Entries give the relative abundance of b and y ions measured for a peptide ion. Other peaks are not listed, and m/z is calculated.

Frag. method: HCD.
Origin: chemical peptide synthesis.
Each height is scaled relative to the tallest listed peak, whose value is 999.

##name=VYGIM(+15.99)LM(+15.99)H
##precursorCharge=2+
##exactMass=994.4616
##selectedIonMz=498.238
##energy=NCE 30
#mass	Intensity	annotation
156.0768	130	y1
263.1390	250	b2
303.1122	150	y2
320.1605	150	b3
338.6615	40	y5++
367.1722	70	y6++
416.1962	160	y3
448.7039	270	y7++
563.2316	260	y4
676.3157	100	y5
733.3372	999	y6
896.4005	220	y7

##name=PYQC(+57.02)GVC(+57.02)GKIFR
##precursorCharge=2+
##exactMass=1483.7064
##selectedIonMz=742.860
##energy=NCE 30
#mass	Intensity	annotation
175.1190	190	y1
261.1234	500	b2
322.1874	160	y2
389.1819	350	b3
435.2714	140	y3
548.7731	170	y9++
549.2126	60	b4
612.8024	310	y10++
620.3879	230	y5
694.3341	549	y11++
705.3025	50	b6
780.4185	480	y6
879.4869	70	y7
936.5084	649	y8
1096.5391	999	y9
1224.5977	609	y10
1387.6609	50	y11

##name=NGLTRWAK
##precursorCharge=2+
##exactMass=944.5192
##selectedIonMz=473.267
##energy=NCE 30
#mass	Intensity	annotation
147.1128	410	y1
172.0717	430	b2
218.1499	140	y2
285.1557	210	b3
331.1927	40	y5++
386.2034	20	b4
387.7347	160	y6++
400.2141	20	b7++
404.2292	60	y3
416.2454	709	y7++
542.3045	160	b5
560.3303	140	y4
661.3780	999	y5
728.3839	120	b6
774.4621	290	y6
799.4210	400	b7
831.4835	330	y7

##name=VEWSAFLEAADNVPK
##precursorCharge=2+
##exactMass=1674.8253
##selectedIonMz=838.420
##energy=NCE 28
#mass	Intensity	annotation
147.1128	50	y1
229.1183	420	b2
244.1656	999	y2
343.2340	90	y3
415.1976	230	b3
457.2769	150	y4
502.2296	150	b4
572.3038	220	y5
573.2667	160	b5
643.3409	310	y6
714.3781	529	y7
720.3351	180	b6
724.3644	190	y13++
833.4192	120	b7
843.4207	879	y8
956.5048	859	y9
962.4618	70	b8
1033.4989	50	b9
1103.5731	959	y10
1174.6102	440	y11
1219.5630	20	b11
1261.6423	500	y12
1333.6060	30	b12
1432.6743	100	b13
1447.7216	180	y13